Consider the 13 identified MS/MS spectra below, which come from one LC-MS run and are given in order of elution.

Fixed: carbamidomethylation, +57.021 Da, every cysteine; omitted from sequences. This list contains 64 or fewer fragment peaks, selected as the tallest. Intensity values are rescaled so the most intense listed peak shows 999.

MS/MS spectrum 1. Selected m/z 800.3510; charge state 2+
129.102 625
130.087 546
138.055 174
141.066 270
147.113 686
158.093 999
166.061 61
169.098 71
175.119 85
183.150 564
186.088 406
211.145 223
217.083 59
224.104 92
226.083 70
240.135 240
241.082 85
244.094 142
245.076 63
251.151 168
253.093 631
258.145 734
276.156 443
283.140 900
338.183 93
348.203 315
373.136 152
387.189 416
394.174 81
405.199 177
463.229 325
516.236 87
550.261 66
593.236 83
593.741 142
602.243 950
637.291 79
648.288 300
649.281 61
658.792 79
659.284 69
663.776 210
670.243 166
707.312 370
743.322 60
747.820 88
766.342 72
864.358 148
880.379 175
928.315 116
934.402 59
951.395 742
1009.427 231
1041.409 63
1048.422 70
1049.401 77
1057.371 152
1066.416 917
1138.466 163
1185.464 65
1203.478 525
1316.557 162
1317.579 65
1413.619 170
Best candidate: NAPLHDSSENEEEK at M+1, probability 99%
Theoretical neutral mass: 1597.6856 Da; Bond coverage: 10 of 13
Fragment ions: y1-H2O 129.10 | y1-NH3 130.09 | y1 147.11 | a2 158.09 | int AP 169.10 | int PL-CO 183.15 | b2 186.09 | int PL 211.15 | int SE 217.08 | int EN-H2O 226.08 | int EN 244.09 | int LH 251.15 | int HD 253.09 | y2-H2O 258.15 | y2 276.16 | b3 283.14 | int PLH 348.20 | int ENE 373.14 | y3-H2O 387.19 | y3 405.20 | int PLHD 463.23 | y4-H2O 516.24 | int PLHDS 550.26 | y10-H2O++ 593.24 | y10-H2O++ iso1 593.74 | y10++ 602.24 | int PLHDSS 637.29 | y5 648.29 | y11++ 658.79 | y12++ 707.31 | y7 864.36 | y8 951.40 | y9-NH3 1049.40 | y9 1066.42 | y10-H2O 1185.46 | y10 1203.48 | y11 1316.56 | y12 1413.62

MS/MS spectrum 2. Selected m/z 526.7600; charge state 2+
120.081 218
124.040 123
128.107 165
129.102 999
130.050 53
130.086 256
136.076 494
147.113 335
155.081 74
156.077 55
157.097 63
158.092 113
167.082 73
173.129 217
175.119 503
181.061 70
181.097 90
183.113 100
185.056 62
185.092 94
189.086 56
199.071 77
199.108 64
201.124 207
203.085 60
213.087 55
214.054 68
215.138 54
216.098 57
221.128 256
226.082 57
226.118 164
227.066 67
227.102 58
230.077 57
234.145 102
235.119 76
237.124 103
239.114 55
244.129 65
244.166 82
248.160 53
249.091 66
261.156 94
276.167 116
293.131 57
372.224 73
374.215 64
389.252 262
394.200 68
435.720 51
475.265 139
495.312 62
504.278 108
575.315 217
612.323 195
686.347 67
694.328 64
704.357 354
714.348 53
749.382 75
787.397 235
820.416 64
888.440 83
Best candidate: VTM[+15.9949]EADITR at M+1, probability 99%
Theoretical neutral mass: 1050.5016 Da; Bond coverage: 7 of 8
Fragment ions: y1-NH3 158.09 | a2 173.13 | y1 175.12 | b2-H2O 183.11 | b2 201.12 | y4-NH3++ 244.13 | y2 276.17 | y3-NH3 372.22 | y3 389.25 | y4 504.28 | y5 575.32 | y6-H2O 686.35 | y6 704.36 | y7-CH4SO 787.40 | y8-CH4SO 888.44

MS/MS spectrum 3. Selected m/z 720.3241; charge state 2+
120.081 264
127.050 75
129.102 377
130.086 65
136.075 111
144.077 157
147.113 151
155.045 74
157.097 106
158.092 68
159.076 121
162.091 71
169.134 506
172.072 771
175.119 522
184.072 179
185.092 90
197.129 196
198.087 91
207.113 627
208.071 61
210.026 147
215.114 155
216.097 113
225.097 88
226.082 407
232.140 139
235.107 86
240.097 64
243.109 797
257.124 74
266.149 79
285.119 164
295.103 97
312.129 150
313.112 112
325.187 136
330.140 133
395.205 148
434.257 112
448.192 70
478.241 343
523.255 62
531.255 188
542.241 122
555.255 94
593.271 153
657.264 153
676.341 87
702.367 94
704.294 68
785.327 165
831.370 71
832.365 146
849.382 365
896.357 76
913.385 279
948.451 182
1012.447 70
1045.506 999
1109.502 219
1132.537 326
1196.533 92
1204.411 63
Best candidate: NGASPVQQDM[+15.9949]YGR at M+1, probability 99%
Theoretical neutral mass: 1437.6307 Da; Bond coverage: 11 of 12
Fragment ions: imm(Y) 136.08 | a2 144.08 | b2-NH3 155.05 | int SP-CO 157.10 | y1-NH3 158.09 | int AS 159.08 | int PV-CO 169.13 | b2 172.07 | y1 175.12 | int SP 185.09 | int PV 197.13 | int GAS-H2O 198.09 | a3 215.11 | int GAS 216.10 | b3-H2O 225.10 | b3-NH3 226.08 | y2 232.14 | b3 243.11 | int QQ 257.12 | b4-H2O 312.13 | b4-NH3 313.11 | int PVQ 325.19 | b4 330.14 | y3 395.21 | y7-H2O++ 448.19 | y4-CH4SO 478.24 | y9-CH4SO++ 523.26 | y4 542.24 | y9++ 555.26 | y5-CH4SO 593.27 | y5 657.26 | y6 785.33 | y7-CH4SO 849.38 | y7-NH3 896.36 | y7 913.39 | y8-CH4SO 948.45 | y8 1012.45 | y9-CH4SO 1045.51 | y9 1109.50 | y10-CH4SO 1132.54 | y10 1196.53

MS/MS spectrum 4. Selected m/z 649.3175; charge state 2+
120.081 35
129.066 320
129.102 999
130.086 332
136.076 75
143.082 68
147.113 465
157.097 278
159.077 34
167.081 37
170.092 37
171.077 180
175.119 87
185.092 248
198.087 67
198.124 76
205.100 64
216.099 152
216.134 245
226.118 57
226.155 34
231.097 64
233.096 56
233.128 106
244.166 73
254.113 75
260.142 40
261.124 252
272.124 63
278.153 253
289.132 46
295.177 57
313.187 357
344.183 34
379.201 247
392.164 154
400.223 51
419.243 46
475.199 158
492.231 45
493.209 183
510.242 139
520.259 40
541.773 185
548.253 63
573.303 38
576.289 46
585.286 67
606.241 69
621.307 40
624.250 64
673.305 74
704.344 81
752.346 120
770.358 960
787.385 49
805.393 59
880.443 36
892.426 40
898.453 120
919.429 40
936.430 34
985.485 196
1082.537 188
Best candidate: GASPSKPYMTMK, probability 99%
Theoretical neutral mass: 1296.6206 Da; Mass error: -0.1 ppm; Bond coverage: 10 of 11
Fragment ions: b2 129.07 | y1-H2O 129.10 | y1-NH3 130.09 | imm(Y) 136.08 | y1 147.11 | int SP-CO 157.10 | int AS 159.08 | int SP-H2O 167.08 | int SP 185.09 | b3-H2O 198.09 | int SK-H2O 198.12 | int MT-CO 205.10 | b3 216.10 | int SK 216.13 | int KP 226.16 | int MT 233.10 | int SPS-H2O 254.11 | y2-H2O 260.14 | y2-NH3 261.12 | int SPS 272.12 | y2 278.15 | int PSK-H2O 295.18 | int PSK 313.19 | y3 379.20 | int PYM 392.16 | y4-H2O 492.23 | int PYMT 493.21 | y4 510.24 | int KPYM 520.26 | y9++ 541.77 | int PSKPY 573.30 | y10++ 585.29 | int PYMTM 624.25 | y5 673.31 | int PSKPYM 704.34 | y6-H2O 752.35 | y6 770.36 | y7-H2O 880.44 | y7 898.45 | b9 919.43 | y8 985.49 | y9 1082.54

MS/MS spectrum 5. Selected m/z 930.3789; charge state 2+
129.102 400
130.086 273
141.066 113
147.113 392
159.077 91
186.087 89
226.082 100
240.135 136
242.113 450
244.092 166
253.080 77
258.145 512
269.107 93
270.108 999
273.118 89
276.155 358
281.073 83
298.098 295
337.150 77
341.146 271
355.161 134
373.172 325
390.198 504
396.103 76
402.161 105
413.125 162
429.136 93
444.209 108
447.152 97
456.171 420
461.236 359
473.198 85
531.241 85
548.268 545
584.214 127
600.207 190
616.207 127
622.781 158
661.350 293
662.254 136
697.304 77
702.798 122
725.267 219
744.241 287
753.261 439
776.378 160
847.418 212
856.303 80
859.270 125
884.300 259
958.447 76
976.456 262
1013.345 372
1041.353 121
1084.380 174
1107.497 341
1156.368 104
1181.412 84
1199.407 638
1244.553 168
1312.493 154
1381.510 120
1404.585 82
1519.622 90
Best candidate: [+26.0157]-NEADCHMEADISANEK, probability 90%
Theoretical neutral mass: 1858.7462 Da; Mass error: -1.6 ppm; Bond coverage: 15 of 15
Fragment ions: y1-H2O 129.10 | y1-NH3 130.09 | b1 141.07 | y1 147.11 | int SA 159.08 | int AN 186.09 | int NE-H2O 226.08 | a2 242.11 | int NE 244.09 | b2-NH3 253.08 | y2-H2O 258.15 | int HM 269.11 | b2 270.11 | int SAN 273.12 | y2 276.16 | int CH 298.10 | b3 341.15 | y3-NH3 373.17 | y3 390.20 | int SANE 402.16 | int DCH 413.13 | int CHM 429.14 | y4-NH3 444.21 | int MEAD 447.15 | b4 456.17 | y4 461.24 | y5-NH3 531.24 | y5 548.27 | b10++ 600.21 | b5 616.21 | y11++ 622.78 | y6 661.35 | y12++ 702.80 | a6 725.27 | b6 753.26 | y7 776.38 | y8 847.42 | a7 856.30 | b7 884.30 | y9-H2O 958.45 | y9 976.46 | b8 1013.35 | b9 1084.38 | y10 1107.50 | b10 1199.41 | y11 1244.55 | b11 1312.49 | b12-H2O 1381.51 | y12 1404.59 | y13 1519.62

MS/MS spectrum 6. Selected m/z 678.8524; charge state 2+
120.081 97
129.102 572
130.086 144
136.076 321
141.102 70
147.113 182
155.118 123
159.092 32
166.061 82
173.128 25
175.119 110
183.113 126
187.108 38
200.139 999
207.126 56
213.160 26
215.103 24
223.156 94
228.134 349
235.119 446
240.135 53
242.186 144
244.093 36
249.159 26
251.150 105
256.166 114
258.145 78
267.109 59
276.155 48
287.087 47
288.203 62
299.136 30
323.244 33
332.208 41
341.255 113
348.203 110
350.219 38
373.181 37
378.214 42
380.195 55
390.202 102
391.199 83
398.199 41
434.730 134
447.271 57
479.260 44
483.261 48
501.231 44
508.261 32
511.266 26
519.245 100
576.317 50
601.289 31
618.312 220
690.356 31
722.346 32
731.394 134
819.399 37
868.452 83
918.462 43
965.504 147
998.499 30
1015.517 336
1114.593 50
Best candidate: NIYPHIVENEK at M+1, probability 99%
Theoretical neutral mass: 1354.6881 Da; Bond coverage: 9 of 10
Fragment ions: y1-H2O 129.10 | y1-NH3 130.09 | imm(Y) 136.08 | y1 147.11 | a2 200.14 | int PH-CO 207.13 | int IV 213.16 | int HI-CO 223.16 | b2 228.13 | int PH 235.12 | int EN 244.09 | int HI 251.15 | y2-H2O 258.15 | y2 276.16 | int PHI 348.20 | int HIV 350.22 | y3 390.20 | b3 391.20 | y7++ 434.73 | int PHIV 447.27 | int HIVE 479.26 | y8++ 483.26 | y4-H2O 501.23 | int IYPH 511.27 | y4 519.25 | int PHIVE 576.32 | y5-NH3 601.29 | y5 618.31 | int PHIVEN 690.36 | y6 731.39 | y7 868.45 | y8 965.50

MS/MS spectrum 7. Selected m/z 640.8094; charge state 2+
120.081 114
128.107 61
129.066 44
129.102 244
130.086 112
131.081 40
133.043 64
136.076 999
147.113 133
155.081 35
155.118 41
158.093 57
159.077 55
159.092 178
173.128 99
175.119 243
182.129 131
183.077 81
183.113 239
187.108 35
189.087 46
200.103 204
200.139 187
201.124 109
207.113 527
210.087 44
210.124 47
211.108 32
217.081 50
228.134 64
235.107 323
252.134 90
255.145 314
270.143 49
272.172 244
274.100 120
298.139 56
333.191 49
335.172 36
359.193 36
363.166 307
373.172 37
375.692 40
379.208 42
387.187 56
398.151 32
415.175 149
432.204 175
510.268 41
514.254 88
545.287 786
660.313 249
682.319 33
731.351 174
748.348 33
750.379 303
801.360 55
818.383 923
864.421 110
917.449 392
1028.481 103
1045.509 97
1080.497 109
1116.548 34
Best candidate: YAQVSADICPR at M+1, probability 99%
Theoretical neutral mass: 1278.6027 Da; Bond coverage: 10 of 10
Fragment ions: int SA-CO 131.08 | imm(C(cam)) 133.04 | imm(Y) 136.08 | y1-NH3 158.09 | int SA 159.08 | y1 175.12 | int VS 187.11 | int AQ 200.10 | int QV-CO 200.14 | a2 207.11 | int QV 228.13 | b2 235.11 | y2-NH3 255.15 | y2 272.17 | a3 335.17 | b3 363.17 | int VSAD 373.17 | int SADI 387.19 | y3-NH3 415.18 | y3 432.20 | y9-H2O++ 514.25 | y4 545.29 | y5 660.31 | y6 731.35 | y7-NH3 801.36 | y7 818.38 | y8 917.45 | y9-NH3 1028.48 | y9 1045.51 | y10 1116.55

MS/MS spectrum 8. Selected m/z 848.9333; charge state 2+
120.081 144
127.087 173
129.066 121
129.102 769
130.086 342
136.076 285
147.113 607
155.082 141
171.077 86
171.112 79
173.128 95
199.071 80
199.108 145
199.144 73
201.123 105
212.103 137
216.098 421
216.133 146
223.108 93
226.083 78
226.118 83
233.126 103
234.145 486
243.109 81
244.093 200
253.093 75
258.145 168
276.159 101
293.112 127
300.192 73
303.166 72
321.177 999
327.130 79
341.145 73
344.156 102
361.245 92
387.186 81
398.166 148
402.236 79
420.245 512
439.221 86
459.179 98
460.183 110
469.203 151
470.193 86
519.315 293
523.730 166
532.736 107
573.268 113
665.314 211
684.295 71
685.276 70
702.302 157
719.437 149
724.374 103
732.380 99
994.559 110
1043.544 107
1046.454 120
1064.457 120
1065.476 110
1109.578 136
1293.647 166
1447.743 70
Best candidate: TNQDKDFQSIVVSSK at M+1, probability 99%
Theoretical neutral mass: 1694.8475 Da; Bond coverage: 12 of 14
Fragment ions: imm(F) 120.08 | y1-H2O 129.10 | y1-NH3 130.09 | y1 147.11 | int SI-CO 173.13 | b2-NH3 199.07 | int VV 199.14 | int SI 201.12 | b2 216.10 | y2-H2O 216.13 | y2 234.15 | int NQ 243.11 | int QD 244.09 | int SIV 300.19 | y3-H2O 303.17 | y3 321.18 | b3-NH3 327.13 | b3 344.16 | y4-H2O 402.24 | y4 420.25 | b4 459.18 | y5 519.32 | b9-H2O++ 523.73 | b9++ 532.74 | b6-H2O 684.30 | b6-NH3 685.28 | b6 702.30 | y7 719.44 | y9 994.56 | b9-H2O 1046.45 | b9 1064.46 | y10 1109.58

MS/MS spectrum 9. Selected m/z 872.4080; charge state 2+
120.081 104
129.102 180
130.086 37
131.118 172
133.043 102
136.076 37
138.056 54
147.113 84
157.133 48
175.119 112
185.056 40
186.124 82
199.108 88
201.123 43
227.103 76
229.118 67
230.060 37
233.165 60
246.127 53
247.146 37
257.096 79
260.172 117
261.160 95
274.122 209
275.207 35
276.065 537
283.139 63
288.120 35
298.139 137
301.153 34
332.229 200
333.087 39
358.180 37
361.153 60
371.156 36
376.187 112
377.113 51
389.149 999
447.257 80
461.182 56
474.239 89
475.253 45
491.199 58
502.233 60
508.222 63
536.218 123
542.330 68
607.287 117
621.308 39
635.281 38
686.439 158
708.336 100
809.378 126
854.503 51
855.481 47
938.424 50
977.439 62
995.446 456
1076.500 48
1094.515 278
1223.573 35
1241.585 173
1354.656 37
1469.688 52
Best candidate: ICDLFVGETTCDGKK at M+1, probability 99%
Theoretical neutral mass: 1741.8015 Da; Bond coverage: 13 of 14
Fragment ions: imm(F) 120.08 | y1-H2O 129.10 | y1-NH3 130.09 | imm(C(cam)) 133.04 | y1 147.11 | int GK 186.12 | int DL-CO 201.12 | int DL 229.12 | int LF-CO 233.17 | a2 246.13 | int FV 247.15 | int LF 261.16 | b2 274.12 | y2 275.21 | int CD 276.07 | int GET 288.12 | int DGK 301.15 | y3 332.23 | int CDG 333.09 | a3 361.15 | int DLF 376.19 | int TCD 377.11 | b3 389.15 | y4 447.26 | int CDGK 461.18 | a4 474.24 | int DLFV 475.25 | b4 502.23 | int CDLF 536.22 | y5 607.29 | y6 708.34 | y7 809.38 | y8 938.42 | y9-H2O 977.44 | y9 995.45 | y10-H2O 1076.50 | y10 1094.52 | y11-H2O 1223.57 | y11 1241.59 | y12 1354.66 | y13 1469.69

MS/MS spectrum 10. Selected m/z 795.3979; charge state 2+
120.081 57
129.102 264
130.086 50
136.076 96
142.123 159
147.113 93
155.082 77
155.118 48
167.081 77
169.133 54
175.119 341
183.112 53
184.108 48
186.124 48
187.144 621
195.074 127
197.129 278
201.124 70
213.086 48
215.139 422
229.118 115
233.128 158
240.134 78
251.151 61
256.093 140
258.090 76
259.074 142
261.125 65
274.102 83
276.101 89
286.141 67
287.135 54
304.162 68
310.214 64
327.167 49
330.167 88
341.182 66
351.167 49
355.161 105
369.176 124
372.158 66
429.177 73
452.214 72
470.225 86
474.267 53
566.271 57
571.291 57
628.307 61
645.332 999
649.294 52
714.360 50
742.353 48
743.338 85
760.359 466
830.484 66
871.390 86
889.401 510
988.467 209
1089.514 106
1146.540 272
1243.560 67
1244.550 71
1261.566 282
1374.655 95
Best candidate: ITIDGTVEDGNGIER at M+1, probability 99%
Theoretical neutral mass: 1587.7740 Da; Bond coverage: 11 of 14
Fragment ions: y1 175.12 | int TV-H2O 183.11 | a2 187.14 | b2-H2O 197.13 | int TV 201.12 | b2 215.14 | int ID 229.12 | int DGT-H2O 256.09 | int DGT 274.10 | int IDG 286.14 | y2-NH3 287.14 | y2 304.16 | b3-H2O 310.21 | int TID 330.17 | y4 474.27 | y6-NH3 628.31 | y6 645.33 | y7-H2O 742.35 | y7-NH3 743.34 | y7 760.36 | y8-H2O 871.39 | y8 889.40 | y9 988.47 | y10 1089.51 | y11 1146.54 | y12-H2O 1243.56 | y12-NH3 1244.55 | y12 1261.57 | y13 1374.66

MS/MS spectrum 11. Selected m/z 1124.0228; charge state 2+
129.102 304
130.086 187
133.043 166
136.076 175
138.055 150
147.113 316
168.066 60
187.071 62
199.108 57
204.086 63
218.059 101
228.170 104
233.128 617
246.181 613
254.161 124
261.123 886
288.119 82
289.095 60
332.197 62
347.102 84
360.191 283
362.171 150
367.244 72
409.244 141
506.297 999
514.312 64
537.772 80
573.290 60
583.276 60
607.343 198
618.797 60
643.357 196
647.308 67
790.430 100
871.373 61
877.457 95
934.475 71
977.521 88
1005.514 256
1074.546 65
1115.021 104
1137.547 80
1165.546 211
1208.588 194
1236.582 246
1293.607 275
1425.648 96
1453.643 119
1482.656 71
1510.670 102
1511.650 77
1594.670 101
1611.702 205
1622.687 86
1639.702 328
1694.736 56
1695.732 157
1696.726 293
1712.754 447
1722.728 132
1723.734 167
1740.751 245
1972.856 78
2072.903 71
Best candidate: RPLFEFSGACAGCGETPYVK at M+1, probability 99%
Theoretical neutral mass: 2245.0296 Da; Bond coverage: 18 of 19
Fragment ions: y1-H2O 129.10 | y1-NH3 130.09 | imm(C(cam)) 133.04 | imm(Y) 136.08 | y1 147.11 | int GE 187.07 | int TP 199.11 | int GC 218.06 | y2-H2O 228.17 | int PY-CO 233.13 | y2 246.18 | b2 254.16 | int PY 261.12 | int GET 288.12 | int GAC 289.10 | int CGE 347.10 | int PYV 360.19 | int TPY 362.17 | b3 367.24 | y3 409.24 | y4 506.30 | b4 514.31 | b10++ 583.28 | y5 607.34 | b11++ 618.80 | b5 643.36 | b12++ 647.31 | b6 790.43 | b7 877.46 | b8 934.48 | a9 977.52 | b9 1005.51 | a10 1137.55 | b10 1165.55 | a11 1208.59 | b11 1236.58 | b12 1293.61 | a13 1425.65 | b13 1453.64 | a14 1482.66 | b14 1510.67 | a15 1611.70 | b15-NH3 1622.69 | b15 1639.70 | a16 1712.75 | b16-H2O 1722.73 | b16-NH3 1723.73 | b16 1740.75 | y19-NH3 2072.90

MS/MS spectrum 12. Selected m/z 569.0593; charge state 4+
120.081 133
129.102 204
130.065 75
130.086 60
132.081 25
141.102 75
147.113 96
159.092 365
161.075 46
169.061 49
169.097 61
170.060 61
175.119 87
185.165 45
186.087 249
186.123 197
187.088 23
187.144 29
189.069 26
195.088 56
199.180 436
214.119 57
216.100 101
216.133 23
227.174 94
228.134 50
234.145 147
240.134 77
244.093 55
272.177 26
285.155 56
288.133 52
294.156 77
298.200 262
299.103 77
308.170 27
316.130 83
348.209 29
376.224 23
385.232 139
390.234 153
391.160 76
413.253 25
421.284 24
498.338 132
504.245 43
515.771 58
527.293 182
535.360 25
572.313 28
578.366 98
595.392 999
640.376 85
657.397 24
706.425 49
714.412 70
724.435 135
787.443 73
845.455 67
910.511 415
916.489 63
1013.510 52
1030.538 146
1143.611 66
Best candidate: KKATLDGMANVLNEFLHGVSK at M+1, probability 99%
Theoretical neutral mass: 2271.2045 Da; Bond coverage: 13 of 20
Fragment ions: imm(F) 120.08 | b2++ 129.10 | y1-NH3 130.09 | y1 147.11 | y2-H2O 216.13 | y2 234.15 | int ANV 285.16 | int HGV 294.16 | int LHG 308.17 | y4 390.23 | int NEF 391.16 | int LNEF 504.25 | b10++ 515.77 | y5 527.29 | y10++ 572.31 | y6 640.38 | b6 657.40 | b7 714.41 | y7 787.44 | b8 845.46 | b9 916.49 | b10-NH3 1013.51 | b10 1030.54 | y10 1143.61

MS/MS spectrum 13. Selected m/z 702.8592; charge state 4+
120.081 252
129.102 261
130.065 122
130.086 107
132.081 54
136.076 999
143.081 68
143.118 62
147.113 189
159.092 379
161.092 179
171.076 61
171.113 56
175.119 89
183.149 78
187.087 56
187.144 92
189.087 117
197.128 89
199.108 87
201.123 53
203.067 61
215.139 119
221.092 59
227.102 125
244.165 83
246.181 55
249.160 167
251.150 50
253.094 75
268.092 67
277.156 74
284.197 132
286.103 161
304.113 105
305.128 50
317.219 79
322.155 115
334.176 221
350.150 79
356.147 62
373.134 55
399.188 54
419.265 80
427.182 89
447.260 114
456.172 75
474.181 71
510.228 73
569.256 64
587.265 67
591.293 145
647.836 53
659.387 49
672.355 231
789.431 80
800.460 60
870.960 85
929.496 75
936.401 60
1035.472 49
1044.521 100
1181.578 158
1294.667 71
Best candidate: TSDSTIWYLYGLLIHDEKPEEAVK at M+1, probability 99%
Theoretical neutral mass: 2806.4065 Da; Bond coverage: 13 of 23
Fragment ions: y1-H2O 129.10 | y1-NH3 130.09 | imm(Y) 136.08 | int GL-CO 143.12 | y1 147.11 | imm(W) 159.09 | a2 161.09 | b2-H2O 171.08 | int GL 171.11 | int TI-CO 187.14 | b2 189.09 | int TI-H2O 197.13 | int PE-CO 199.11 | int SD 203.07 | int TI 215.14 | int YG 221.09 | int PE 227.10 | y2 246.18 | int YL-CO 249.16 | int IH 251.15 | int HD 253.09 | int YL 277.16 | int GLL 284.20 | b3-H2O 286.10 | b3 304.11 | y3 317.22 | int WY-CO 322.16 | int LYG 334.18 | int WY 350.15 | int PEE 356.15 | b4-H2O 373.13 | int PEEA 427.18 | int LYGL 447.26 | b5-H2O 474.18 | int HDEK 510.23 | b6-H2O 587.27 | y10++ 591.29 | y11++ 647.84 | y6 672.36 | y14++ 789.43 | y7 800.46 | y15++ 870.96 | y8 929.50 | b8-H2O 936.40 | y9 1044.52 | y10 1181.58 | y11 1294.67

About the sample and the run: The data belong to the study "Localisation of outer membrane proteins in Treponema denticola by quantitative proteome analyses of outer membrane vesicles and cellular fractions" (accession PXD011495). The analysed material came from Treponema denticola ATCC 35405. The proteins were cleaved with trypsin. Measurements were performed with Q Exactive as the instrument.